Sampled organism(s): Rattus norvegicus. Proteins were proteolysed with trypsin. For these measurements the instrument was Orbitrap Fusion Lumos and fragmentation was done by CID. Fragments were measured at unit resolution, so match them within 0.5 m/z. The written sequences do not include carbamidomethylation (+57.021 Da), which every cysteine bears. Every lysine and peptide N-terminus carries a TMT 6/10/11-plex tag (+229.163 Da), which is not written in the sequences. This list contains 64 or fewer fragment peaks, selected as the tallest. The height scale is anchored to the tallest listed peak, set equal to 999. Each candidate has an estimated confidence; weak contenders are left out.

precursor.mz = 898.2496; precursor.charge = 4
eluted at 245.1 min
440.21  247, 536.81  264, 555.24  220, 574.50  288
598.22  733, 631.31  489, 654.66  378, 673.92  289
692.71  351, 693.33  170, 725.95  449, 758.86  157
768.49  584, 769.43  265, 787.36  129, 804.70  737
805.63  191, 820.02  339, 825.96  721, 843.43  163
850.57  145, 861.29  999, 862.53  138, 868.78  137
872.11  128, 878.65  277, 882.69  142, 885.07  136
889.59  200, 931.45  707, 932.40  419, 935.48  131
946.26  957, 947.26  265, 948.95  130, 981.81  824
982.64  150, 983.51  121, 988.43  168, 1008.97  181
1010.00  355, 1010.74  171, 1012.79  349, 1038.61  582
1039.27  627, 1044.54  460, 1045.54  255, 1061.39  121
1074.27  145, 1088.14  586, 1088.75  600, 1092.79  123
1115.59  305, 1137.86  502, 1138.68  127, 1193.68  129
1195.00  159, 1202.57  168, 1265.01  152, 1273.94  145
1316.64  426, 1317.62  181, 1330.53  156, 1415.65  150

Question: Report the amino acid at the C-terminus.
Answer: Arginine, symbol R.

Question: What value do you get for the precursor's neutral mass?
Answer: It is 3588.969 Da, since (m/z − 1.00728) × 4 gives that value.

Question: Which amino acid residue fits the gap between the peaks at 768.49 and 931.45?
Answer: Peak-to-peak difference 162.96; matches tyrosine (Y), residue mass 163.06.

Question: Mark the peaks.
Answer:
440.21 y4
555.24 y5
768.49 y7
769.43 y7 iso1
804.70 b11^2+
850.57 y17^2+
861.29 b12^2+
931.45 y8
932.40 y8 iso1
935.48 y19^2+
946.26 b14^2+
981.81 b15^2+
1010.00 b16^2+
1038.61 b17^2+
1044.54 y9
1045.54 y9 iso1
1088.14 b18^2+ or y30^3+
1115.59 y10
1137.86 b19^2+
1195.00 b20^2+
1202.57 y11
1273.94 b22^2+
1316.64 y12
1317.62 y12 iso1
1330.53 b23^2+
1415.65 y13

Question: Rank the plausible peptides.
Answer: VFESIGKFGLALAVAGGVVNSALYNVDAGHR (0.99)

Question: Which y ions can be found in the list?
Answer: y4, y5, y7, y8, y9, y10, y11, y12, y13, y17 and y19.